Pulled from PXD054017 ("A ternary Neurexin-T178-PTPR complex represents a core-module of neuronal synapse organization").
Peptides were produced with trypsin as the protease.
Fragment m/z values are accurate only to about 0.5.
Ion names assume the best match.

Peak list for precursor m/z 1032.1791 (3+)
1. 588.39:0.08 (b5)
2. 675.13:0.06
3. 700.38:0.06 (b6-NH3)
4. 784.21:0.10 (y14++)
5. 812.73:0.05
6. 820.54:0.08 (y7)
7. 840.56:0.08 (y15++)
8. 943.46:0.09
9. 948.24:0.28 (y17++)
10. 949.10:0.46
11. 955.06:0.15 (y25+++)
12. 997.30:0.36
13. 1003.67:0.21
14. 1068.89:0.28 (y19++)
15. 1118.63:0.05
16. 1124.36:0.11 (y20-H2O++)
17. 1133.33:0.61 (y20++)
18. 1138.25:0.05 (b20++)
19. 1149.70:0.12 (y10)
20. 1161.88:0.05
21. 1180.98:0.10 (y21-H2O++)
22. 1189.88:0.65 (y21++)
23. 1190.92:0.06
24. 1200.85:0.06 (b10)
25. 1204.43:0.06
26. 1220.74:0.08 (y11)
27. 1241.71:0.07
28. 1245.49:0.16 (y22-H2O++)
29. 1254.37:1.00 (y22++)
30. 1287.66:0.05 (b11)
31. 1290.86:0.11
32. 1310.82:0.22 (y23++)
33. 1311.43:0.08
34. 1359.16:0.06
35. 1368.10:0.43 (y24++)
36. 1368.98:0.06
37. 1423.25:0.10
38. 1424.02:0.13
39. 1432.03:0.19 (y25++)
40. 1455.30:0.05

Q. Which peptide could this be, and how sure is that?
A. TMQNLEIELQSQLSMKASLENSLEETK
Reliability: firm, 99%